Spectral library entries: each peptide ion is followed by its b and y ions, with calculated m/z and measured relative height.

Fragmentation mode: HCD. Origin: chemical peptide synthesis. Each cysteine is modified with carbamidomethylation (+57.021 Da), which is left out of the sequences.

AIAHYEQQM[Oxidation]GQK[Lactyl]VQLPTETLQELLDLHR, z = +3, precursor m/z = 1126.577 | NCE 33
175.119  18 <y1>
185.128  5 <b2>
312.178  7 <y2>
393.224  8 <b4>
425.262  33 <y3>
471.227  3 <b8²⁺>
540.289  14 <y4>
544.745  3 <b9²⁺>
556.288  7 <b5>
573.256  4 <b10²⁺>
637.285  2 <b11²⁺>
653.373  14 <y5>
685.330  12 <b6>
734.394  2 <y12²⁺>
737.343  37 <b12²⁺>
766.457  14 <y6>
782.920  10 <y13²⁺>
786.877  3 <b13²⁺>
813.389  12 <b7>
839.462  4 <y14²⁺>
850.907  3 <b14²⁺>
895.500  16 <y7>
907.449  5 <b15²⁺>
941.448  16 <b8>
1023.558  23 <y8>
1088.483  11 <b9>
1136.642  13 <y9>
1145.504  7 <b10>
1237.690  21 <y10>
1273.563  32 <b11>
1366.733  8 <y11>
1467.780  8 <y12>
1473.679  11 <b12>
1564.833  100 <y13>
1572.748  9 <b13>
1677.917  13 <y14>
1700.806  6 <b14>
1805.976  9 <y15>
1813.890  6 <b15>
1905.044  3 <y16>

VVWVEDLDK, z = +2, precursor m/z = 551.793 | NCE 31
147.113  22 <y1>
199.144  47 <b2>
262.140  20 <y2>
359.685  1 <y6²⁺>
375.224  20 <y3>
385.223  10 <b3>
484.292  2 <b4>
490.251  20 <y4>
619.293  41 <y5>
718.362  43 <y6>
841.445  1 <b7>
904.441  100 <y7>
1003.509  5 <y8>

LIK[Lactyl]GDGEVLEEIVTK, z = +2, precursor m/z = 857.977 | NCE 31
147.113  25 <y1>
227.175  48 <b2>
248.160  50 <y2>
347.229  29 <y3>
416.245  1 <y7²⁺>
427.292  66 <b3>
460.313  34 <y4>
484.313  7 <b4>
499.282  9 <b9²⁺>
589.356  26 <y5>
599.340  5 <b5>
656.361  4 <b6>
718.398  24 <y6>
744.893  47 <y13²⁺>
784.924  2 <b14²⁺>
785.404  6 <b7>
801.435  6 <y14²⁺>
831.482  38 <y7>
884.472  8 <b8>
930.551  32 <y8>
997.556  3 <b9>
1059.593  6 <y9>
1116.615  32 <y10>
1126.599  2 <b10>
1231.642  26 <y11>
1255.642  2 <b11>
1288.663  100 <y12>
1368.726  1 <b12>
1488.779  45 <y13>
1601.863  1 <y14>

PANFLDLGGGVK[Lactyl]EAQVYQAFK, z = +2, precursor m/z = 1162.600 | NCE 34
147.113  14 <y1>
169.097  31 <b2>
283.140  100 <b3>
294.181  15 <y2>
365.218  25 <y3>
430.208  54 <b4>
493.277  16 <y4>
543.293  23 <b5>
656.340  49 <y5>
658.320  47 <b6>
755.409  22 <y6>
771.404  13 <b7>
828.425  10 <b8>
883.467  12 <y7>
954.504  18 <y8>
1041.536  9 <b11>
1083.547  19 <y9>
1283.663  20 <y10>
1439.753  11 <y12>
1496.774  24 <y13>
1553.796  51 <y14>
1666.880  18 <y15>
1781.907  15 <y16>

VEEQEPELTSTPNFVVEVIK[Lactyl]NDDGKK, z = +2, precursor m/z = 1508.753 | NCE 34
147.113  18 <y1>
229.118  53 <b2>
332.229  49 <y3>
358.161  31 <b3>
447.256  40 <y4>
486.219  26 <b4>
562.283  45 <y5>
615.262  44 <b5>
676.326  50 <y6>
876.442  100 <y7>
989.526  73 <y8>
1088.578  42 <y19²⁺>
1088.595  42 <y9>
1201.626  23 <y21²⁺>
1217.637  48 <y10>
1316.706  71 <y11>
1773.938  79 <y15>

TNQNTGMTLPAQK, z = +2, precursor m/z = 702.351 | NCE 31
147.113  24 <y1>
216.098  19 <b2>
275.171  8 <y2>
344.156  9 <b3>
346.208  11 <y3>
443.261  100 <y4>
458.199  11 <b4>
556.345  9 <y5>
559.247  3 <b5>
657.393  24 <y6>
747.309  1 <b7>
788.433  3 <y7>
845.455  20 <y8>
946.503  14 <y9>
1060.546  11 <y10>
1188.604  3 <y11>

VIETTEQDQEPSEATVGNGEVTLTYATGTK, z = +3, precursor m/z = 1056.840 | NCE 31
147.113  18 <y1>
213.160  15 <b2>
305.182  38 <y3>
342.202  21 <b3>
406.230  13 <y4>
427.735  3 <y8²⁺>
443.250  10 <b4>
477.267  23 <y5>
478.258  10 <y9²⁺>
640.330  11 <y6>
673.340  12 <b6>
677.846  10 <y13²⁺>
706.357  12 <y14²⁺>
741.378  77 <y7>
755.891  21 <y15²⁺>
801.399  52 <b7>
854.462  20 <y8>
955.509  70 <y9>
998.497  17 <y20²⁺>
1054.578  57 <y10>
1173.527  49 <b10>
1183.620  2 <y11>
1240.642  39 <y12>
1248.590  6 <y24²⁺>
1313.112  2 <y25²⁺>
1354.685  38 <y13>
1411.706  100 <y14>
1510.775  15 <y15>
1682.859  2 <y17>

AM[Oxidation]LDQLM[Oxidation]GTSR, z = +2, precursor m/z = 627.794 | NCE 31
175.119  28 <y1>
219.080  100 <b2>
262.151  21 <y2>
332.164  11 <b3>
363.199  5 <y3>
404.703  3 <y7²⁺>
420.220  17 <y4>
447.191  10 <b4>
518.758  2 <y9²⁺>
567.255  29 <y5>
575.249  4 <b5>
592.276  3 <y10²⁺>
680.340  19 <y6>
688.333  3 <b6>
808.398  25 <y7>
923.425  41 <y8>
1036.509  57 <y9>

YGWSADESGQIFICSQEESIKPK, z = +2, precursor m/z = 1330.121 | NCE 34
244.166  100 <y2>
372.261  91 <y3>
407.171  42 <b3>
572.377  39 <y5>
701.419  30 <y6>
1045.552  33 <y9>
1205.583  78 <y10>
1318.667  79 <y11>
1465.736  89 <y12>
1578.820  60 <y13>

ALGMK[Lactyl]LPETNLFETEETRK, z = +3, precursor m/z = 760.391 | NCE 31
147.113  7 <y1>
185.128  20 <b2>
242.150  57 <b3>
303.214  2 <y2>
373.190  20 <b4>
382.201  1 <y6²⁺>
404.262  5 <y3>
520.256  3 <y8²⁺>
573.307  15 <b5>
576.798  3 <y9²⁺>
633.820  1 <y10²⁺>
684.344  11 <y11²⁺>
686.391  7 <b6>
748.865  3 <y12²⁺>
763.394  16 <y6>
783.443  2 <b7>
797.391  100 <y13²⁺>
853.933  31 <y14²⁺>
892.437  19 <y7>
912.486  1 <b8>
938.456  1 <b16²⁺>
953.991  7 <y15²⁺>
1019.512  1 <y16²⁺>
1039.505  21 <y8>
1048.022  6 <y17²⁺>
1104.564  5 <y18²⁺>
1127.577  1 <b10>
1152.589  4 <y9>
1266.632  2 <y10>
1367.680  7 <y11>
1387.729  1 <b12>
1496.723  2 <y12>
1593.776  10 <y13>
1706.859  1 <y14>

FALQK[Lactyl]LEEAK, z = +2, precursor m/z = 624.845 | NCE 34
147.113  32 <y1>
218.150  40 <y2>
219.113  99 <b2>
332.197  12 <b3>
347.193  19 <y3>
476.235  29 <y4>
515.793  14 <y8²⁺>
589.319  57 <y5>
660.372  6 <b5>
789.435  100 <y6>
917.494  59 <y7>
1030.578  75 <y8>
1101.615  28 <y9>

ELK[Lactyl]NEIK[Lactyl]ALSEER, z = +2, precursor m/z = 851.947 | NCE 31
175.119  44 <y1>
304.162  30 <y2>
433.204  8 <y3>
443.250  28 <b3>
452.740  2 <y7²⁺>
500.271  3 <b7²⁺>
520.236  48 <y4>
557.293  16 <b4>
633.320  30 <y5>
686.336  10 <b5>
700.369  4 <b11²⁺>
704.357  72 <y6>
730.883  5 <y11²⁺>
787.425  6 <y12²⁺>
799.420  1 <b6>
904.473  100 <y7>
999.536  1 <b7>
1017.557  40 <y8>
1070.573  2 <b8>
1146.600  27 <y9>
1183.657  1 <b9>
1260.643  43 <y10>
1460.759  7 <y11>

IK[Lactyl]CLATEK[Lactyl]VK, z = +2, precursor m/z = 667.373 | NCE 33
147.113  33 <y1>
246.181  12 <y2>
314.207  100 <b2>
446.297  32 <y3>
575.340  16 <y4>
676.388  53 <y5>
747.425  89 <y6>
860.509  83 <y7>

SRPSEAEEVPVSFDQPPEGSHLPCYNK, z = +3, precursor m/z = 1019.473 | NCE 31
147.113  5 <y1>
244.140  6 <b2>
261.156  6 <y2>
341.193  1 <b3>
379.177  3 <b7²⁺>
424.219  5 <y3>
428.225  1 <b4>
443.699  3 <b8²⁺>
466.226  1 <y7²⁺>
493.233  8 <b9²⁺>
538.253  4 <y9²⁺>
541.759  9 <b10²⁺>
557.268  1 <b5>
584.250  3 <y4>
591.293  3 <b11²⁺>
602.774  2 <y10²⁺>
628.305  2 <b6>
634.810  5 <b12²⁺>
651.301  6 <y11²⁺>
681.302  44 <y5>
699.827  100 <y12²⁺>
708.344  1 <b13²⁺>
757.348  5 <b7>
763.856  5 <y13²⁺>
765.857  1 <b14²⁺>
794.387  8 <y6>
821.370  2 <y14²⁺>
829.886  5 <b15²⁺>
878.413  4 <b16²⁺>
886.390  13 <b8>
894.904  3 <y15²⁺>
926.939  1 <b17²⁺>
931.445  3 <y7>
938.420  6 <y16²⁺>
985.458  55 <b9>
991.461  2 <b18²⁺>
1018.477  29 <y8>
1019.971  9 <b19²⁺>
1036.481  9 <y18²⁺>
1075.499  4 <y9>
1082.511  1 <b10>
1132.017  6 <b21²⁺>
1150.536  1 <y20²⁺>
1181.580  14 <b11>
1188.559  14 <b22²⁺>
1204.542  1 <y10>
1215.057  1 <y21²⁺>
1250.576  5 <y22²⁺>
1268.612  6 <b12>
1301.594  22 <y11>
1317.100  2 <b24²⁺>
1398.632  33 <b25²⁺>
1398.647  33 <y12>
1407.140  2 <y25²⁺>
1415.680  4 <b13>
1455.654  1 <b26²⁺>
1526.706  1 <y13>
1530.707  19 <b14>
1641.733  2 <y14>
1658.766  18 <b15>
1788.801  1 <y15>
1875.833  1 <y16>
1981.914  1 <b18>